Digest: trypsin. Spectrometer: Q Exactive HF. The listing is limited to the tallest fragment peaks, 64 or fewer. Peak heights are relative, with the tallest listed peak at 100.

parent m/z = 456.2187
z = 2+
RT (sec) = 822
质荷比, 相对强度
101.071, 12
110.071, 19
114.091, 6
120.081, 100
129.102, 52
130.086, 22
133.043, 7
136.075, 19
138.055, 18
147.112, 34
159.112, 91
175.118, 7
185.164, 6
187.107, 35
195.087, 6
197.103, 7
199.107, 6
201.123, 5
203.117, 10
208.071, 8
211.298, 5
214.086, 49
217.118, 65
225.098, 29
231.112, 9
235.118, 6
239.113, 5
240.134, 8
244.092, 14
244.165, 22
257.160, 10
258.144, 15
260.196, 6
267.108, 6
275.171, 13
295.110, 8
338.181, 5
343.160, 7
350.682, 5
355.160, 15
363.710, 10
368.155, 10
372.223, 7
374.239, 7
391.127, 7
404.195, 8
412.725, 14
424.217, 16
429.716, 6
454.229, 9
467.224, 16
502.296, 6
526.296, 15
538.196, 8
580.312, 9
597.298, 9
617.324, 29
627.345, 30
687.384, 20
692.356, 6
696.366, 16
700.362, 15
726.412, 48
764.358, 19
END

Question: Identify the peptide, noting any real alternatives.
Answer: FM(+15.99)DQNIK (prob. 0.99)

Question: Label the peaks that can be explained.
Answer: y1 = 147.112 | y2 = 260.196 | y3 = 374.239 | y4 = 502.296 | y5 = 617.324 | y6 = 764.358 | b2 = 295.110 | b4 = 538.196 | y1-H2O = 129.102 | y1-NH3 = 130.086 | y6-CH4SO = 700.362 | b2-CH4SO = 231.112 | prec-CH4SO^2+ = 424.217 | M(+15.99)DQ internal = 391.127 | Q immonium = 101.071 | F immonium = 120.081